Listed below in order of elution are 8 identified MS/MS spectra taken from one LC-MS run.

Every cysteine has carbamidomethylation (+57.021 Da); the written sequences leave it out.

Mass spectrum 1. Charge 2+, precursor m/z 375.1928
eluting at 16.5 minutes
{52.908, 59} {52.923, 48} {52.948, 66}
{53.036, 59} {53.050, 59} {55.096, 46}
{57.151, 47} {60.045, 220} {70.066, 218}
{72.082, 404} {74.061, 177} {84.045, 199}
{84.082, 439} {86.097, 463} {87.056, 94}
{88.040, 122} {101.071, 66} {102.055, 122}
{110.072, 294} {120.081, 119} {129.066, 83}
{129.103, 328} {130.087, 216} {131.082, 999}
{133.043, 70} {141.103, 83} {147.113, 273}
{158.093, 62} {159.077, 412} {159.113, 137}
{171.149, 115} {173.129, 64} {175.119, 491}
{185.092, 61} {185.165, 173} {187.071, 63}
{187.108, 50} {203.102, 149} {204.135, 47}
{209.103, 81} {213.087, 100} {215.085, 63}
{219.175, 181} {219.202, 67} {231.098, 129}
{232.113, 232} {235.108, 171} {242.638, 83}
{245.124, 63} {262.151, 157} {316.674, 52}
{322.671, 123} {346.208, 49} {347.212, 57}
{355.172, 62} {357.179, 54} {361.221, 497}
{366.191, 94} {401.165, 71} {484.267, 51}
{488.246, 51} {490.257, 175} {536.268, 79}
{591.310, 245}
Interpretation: SATEVSR
Probability correct: 0.99
Calculated mass: 748.3715 Da | Intensity explained: 42%
Annotation: 60.045 = a1; 72.082 = imm. V; 74.061 = imm. T; 84.045 = imm. E-H2O; 102.055 = imm. E; 131.082 = a2; 158.093 = y1-NH3; 159.077 = b2; 175.119 = y1; 245.124 = y2-NH3; 262.151 = y2; 322.671 = y6-H2O 2+; 361.221 = y3; 366.191 = p-H2O 2+; 591.310 = y5

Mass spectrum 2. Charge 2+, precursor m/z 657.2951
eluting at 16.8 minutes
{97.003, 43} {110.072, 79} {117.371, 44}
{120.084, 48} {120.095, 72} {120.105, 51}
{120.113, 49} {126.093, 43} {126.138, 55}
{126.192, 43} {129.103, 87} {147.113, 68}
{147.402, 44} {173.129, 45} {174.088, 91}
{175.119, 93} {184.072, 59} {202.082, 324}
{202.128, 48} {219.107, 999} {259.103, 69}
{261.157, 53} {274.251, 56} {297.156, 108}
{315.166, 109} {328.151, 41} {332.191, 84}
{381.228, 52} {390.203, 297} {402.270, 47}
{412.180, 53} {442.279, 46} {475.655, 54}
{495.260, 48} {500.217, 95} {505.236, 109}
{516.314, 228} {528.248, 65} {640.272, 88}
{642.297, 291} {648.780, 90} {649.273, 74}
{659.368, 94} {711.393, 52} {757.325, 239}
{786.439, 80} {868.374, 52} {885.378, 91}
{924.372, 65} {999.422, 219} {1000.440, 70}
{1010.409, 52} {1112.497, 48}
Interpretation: NSLNQDHDQSR
Probability correct: 0.99
Calculated mass: 1312.5756 Da | Intensity explained: 44%
Annotation: 110.072 = imm. H; 174.088 = a2; 175.119 = y1; 184.072 = b2-H2O; 202.082 = b2; 297.156 = b3-H2O; 315.166 = b3; 390.203 = y3; 412.180 = b4-NH3; 500.217 = y8 2+; 505.236 = y4; 642.297 = y5; 648.780 = p-NH3 2+; 757.325 = y6; 885.378 = y7; 924.372 = b8; 999.422 = y8; 1112.497 = y9

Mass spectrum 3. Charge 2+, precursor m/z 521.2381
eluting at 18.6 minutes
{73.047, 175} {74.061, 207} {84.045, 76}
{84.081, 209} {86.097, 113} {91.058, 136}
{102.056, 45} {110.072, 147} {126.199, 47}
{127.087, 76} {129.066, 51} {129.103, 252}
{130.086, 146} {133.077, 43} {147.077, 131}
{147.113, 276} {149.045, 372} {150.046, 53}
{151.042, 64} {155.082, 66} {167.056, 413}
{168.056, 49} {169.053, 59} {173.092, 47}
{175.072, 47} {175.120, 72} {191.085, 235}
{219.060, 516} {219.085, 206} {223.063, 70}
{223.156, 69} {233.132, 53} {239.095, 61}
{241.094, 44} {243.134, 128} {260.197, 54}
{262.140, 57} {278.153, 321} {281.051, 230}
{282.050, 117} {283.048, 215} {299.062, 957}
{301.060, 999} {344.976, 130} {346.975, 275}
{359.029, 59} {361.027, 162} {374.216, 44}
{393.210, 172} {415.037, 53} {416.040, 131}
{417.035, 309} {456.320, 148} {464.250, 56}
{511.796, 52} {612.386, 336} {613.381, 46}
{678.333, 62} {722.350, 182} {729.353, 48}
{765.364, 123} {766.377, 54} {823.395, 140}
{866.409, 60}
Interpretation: M(ox)ATGSNGPYK
Probability correct: 0.90
Calculated mass: 1040.4597 Da | Intensity explained: 17% | Species: Drosophila melanogaster
Annotation: 74.061 = imm. T; 84.081 = imm. K-NH3; 129.103 = y1-H2O; 130.086 = y1-NH3; 147.113 = y1; 155.082 = b2-CH4SO; 191.085 = a2; 464.250 = y4; 722.350 = y7; 823.395 = y8

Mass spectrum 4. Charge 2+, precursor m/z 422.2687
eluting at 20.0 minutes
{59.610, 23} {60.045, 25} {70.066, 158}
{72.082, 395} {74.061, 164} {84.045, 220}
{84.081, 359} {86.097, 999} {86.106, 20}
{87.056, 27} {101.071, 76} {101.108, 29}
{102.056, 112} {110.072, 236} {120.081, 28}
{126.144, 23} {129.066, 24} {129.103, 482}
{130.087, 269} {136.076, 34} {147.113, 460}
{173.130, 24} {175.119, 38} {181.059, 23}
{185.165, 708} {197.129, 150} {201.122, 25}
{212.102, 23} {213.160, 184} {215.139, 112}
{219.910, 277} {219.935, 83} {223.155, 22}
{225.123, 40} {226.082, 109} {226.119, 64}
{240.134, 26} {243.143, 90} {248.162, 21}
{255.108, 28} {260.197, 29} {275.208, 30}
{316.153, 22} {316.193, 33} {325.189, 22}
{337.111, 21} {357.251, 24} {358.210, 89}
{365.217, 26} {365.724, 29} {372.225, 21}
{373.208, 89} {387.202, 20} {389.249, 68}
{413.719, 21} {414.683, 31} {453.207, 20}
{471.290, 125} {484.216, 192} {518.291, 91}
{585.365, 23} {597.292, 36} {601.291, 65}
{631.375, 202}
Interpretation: LVIENKK
Probability correct: 0.99
Calculated mass: 842.5226 Da | Intensity explained: 64% | Species: Drosophila melanogaster
Annotation: 72.082 = imm. V; 84.045 = imm. E-H2O; 84.081 = imm. K-NH3; 86.097 = imm. L/I; 87.056 = imm. N; 101.108 = imm. K; 102.056 = imm. E; 129.103 = y1-H2O; 130.087 = y1-NH3; 147.113 = y1; 185.165 = a2; 213.160 = b2; 243.143 = int. NK; 275.208 = y2; 316.193 = y5 2+; 365.724 = y6 2+; 372.225 = y3-NH3; 389.249 = y3; 518.291 = y4; 631.375 = y5

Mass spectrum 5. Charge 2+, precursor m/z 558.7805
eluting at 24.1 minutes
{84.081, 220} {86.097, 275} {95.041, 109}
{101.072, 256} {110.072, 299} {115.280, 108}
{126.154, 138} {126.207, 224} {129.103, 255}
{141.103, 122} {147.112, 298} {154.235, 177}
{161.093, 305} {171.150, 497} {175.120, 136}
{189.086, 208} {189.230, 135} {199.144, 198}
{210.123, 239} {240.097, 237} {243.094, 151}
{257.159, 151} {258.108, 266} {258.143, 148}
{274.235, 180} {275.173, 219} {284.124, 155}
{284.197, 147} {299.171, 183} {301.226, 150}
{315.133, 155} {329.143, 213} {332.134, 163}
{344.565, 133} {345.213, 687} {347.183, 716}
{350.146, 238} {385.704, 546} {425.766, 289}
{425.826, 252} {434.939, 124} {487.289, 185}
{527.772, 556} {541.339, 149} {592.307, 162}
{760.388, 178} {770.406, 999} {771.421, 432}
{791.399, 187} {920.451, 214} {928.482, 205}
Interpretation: TSSAPDAAAPTK
Probability correct: 0.90
Calculated mass: 1115.5459 Da | Intensity explained: 35% | Species: Drosophila melanogaster
Annotation: 84.081 = imm. K-NH3; 129.103 = y1-H2O; 147.112 = y1; 161.093 = a2; 189.086 = b2; 258.108 = b3-H2O; 284.124 = int. APD; 329.143 = b4-H2O; 345.213 = y3; 385.704 = y8 2+; 487.289 = y5; 770.406 = y8; 928.482 = y10

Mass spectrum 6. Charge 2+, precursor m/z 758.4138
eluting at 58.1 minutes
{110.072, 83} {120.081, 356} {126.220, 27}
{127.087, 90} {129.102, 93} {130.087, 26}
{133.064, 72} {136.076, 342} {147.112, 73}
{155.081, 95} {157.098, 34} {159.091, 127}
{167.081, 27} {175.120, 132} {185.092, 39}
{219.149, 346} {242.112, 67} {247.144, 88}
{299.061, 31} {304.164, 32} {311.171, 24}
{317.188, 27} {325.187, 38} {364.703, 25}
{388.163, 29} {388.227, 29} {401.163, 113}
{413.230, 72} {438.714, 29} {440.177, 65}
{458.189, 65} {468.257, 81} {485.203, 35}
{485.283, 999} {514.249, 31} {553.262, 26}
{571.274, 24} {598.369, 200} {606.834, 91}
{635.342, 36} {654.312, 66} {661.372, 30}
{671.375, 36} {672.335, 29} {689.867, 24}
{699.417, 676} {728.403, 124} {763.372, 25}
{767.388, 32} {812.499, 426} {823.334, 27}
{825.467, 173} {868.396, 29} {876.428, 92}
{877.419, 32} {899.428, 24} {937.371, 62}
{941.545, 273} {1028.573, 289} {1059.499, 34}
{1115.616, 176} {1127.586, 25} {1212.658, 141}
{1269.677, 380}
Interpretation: FVGPSSEITIPGGVR
Probability correct: 0.99
Calculated mass: 1514.8093 Da | Intensity explained: 71%
Annotation: 120.081 = imm. F; 127.087 = int. GP-CO; 129.102 = int. VG-CO; 155.081 = int. GP; 157.098 = int. VG; 167.081 = int. PS-H2O; 175.120 = y1; 185.092 = int. PS; 219.149 = a2; 242.112 = int. GPS; 247.144 = b2; 304.164 = b3; 311.171 = int. PGGV; 325.187 = int. IPGG; 388.227 = y4; 468.257 = y5-NH3; 485.283 = y5; 514.249 = int. PSSEI; 598.369 = y6; 606.834 = y12 2+; 635.342 = y13 2+; 699.417 = y7; 812.499 = y8; 941.545 = y9; 1028.573 = y10; 1115.616 = y11; 1212.658 = y12; 1269.677 = y13

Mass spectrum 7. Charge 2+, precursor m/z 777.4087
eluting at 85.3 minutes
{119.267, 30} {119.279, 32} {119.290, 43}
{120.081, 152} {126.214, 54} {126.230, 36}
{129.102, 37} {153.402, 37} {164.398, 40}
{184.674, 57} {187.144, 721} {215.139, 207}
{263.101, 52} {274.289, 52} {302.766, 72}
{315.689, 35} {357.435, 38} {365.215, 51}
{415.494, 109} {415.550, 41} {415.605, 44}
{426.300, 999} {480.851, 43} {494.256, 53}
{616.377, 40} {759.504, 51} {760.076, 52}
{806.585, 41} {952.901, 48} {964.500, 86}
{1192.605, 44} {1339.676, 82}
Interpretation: TIFDIDELLEFAK
Probability correct: 0.90
Calculated mass: 1552.8025 Da | Intensity explained: 43% | Species: Drosophila melanogaster
Annotation: 120.081 = imm. F; 129.102 = y1-H2O; 187.144 = a2; 215.139 = b2; 263.101 = int. FD; 365.215 = y3; 494.256 = y4; 964.500 = y8; 1192.605 = y10; 1339.676 = y11

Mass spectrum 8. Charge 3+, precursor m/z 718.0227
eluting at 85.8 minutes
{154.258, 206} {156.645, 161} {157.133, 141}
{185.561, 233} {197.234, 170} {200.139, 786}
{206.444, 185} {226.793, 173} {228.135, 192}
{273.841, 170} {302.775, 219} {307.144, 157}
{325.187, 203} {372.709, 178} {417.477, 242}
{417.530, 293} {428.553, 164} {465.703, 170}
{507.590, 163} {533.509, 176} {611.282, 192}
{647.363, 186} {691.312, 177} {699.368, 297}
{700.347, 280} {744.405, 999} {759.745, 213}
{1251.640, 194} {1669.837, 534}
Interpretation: NLYNWLEVDFNPLNLCK
Probability correct: 0.90
Calculated mass: 2151.0459 Da | Intensity explained: 39% | Species: Drosophila melanogaster
Annotation: 200.139 = a2; 228.135 = b2; 307.144 = y2; 325.187 = int. NPL; 372.709 = y6 2+; 647.363 = y5; 691.312 = b5; 744.405 = y6

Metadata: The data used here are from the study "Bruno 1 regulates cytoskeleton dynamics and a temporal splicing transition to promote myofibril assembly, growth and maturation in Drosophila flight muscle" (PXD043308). The analysed material came from Drosophila melanogaster. Sample conditions: material: flight muscle. The protein sample was treated with trypsin for digestion. The spectra come from Q Exactive HF, and fragmentation was by HCD.